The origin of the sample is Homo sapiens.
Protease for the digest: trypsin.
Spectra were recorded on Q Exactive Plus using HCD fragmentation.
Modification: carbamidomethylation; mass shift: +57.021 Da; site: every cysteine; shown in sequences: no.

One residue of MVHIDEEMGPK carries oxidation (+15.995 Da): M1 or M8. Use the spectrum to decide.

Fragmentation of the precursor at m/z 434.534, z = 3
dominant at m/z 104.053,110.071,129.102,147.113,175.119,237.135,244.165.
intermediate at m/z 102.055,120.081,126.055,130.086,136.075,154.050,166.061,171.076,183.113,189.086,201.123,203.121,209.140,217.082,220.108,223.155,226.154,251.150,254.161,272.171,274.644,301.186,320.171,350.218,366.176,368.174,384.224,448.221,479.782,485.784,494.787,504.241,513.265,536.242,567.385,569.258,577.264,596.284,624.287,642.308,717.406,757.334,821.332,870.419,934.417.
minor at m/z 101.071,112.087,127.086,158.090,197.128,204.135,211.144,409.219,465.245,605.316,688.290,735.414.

The modification is assigned to M8: MVHIDEEM[Oxidation]GPK. Ion evidence (b3 at 368.174, y4 at 448.221 and y8 at 934.417) fits M8, not M1.

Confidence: 99%
Assigned peaks: 102.055 (imm. E); 104.053 (imm. M); 110.071 (imm. H); 129.102 (y1-H2O); 130.086 (y1-NH3); 147.113 (y1); 203.121 (a2); 226.154 (y2-H2O); 244.165 (y2); 301.186 (y3); 350.218 (int(VHI)); 366.176 (int(HID)); 368.174 (b3); 384.224 (y4-CH4SO); 448.221 (y4); 465.245 (int(VHID)); 504.241 (y9-CH4SO++); 513.265 (y5-CH4SO); 536.242 (y9++); 577.264 (y5); 596.284 (b5); 642.308 (y6-CH4SO); 688.290 (y6-H2O); 757.334 (y7-CH4SO); 821.332 (y7); 870.419 (y8-CH4SO); 934.417 (y8)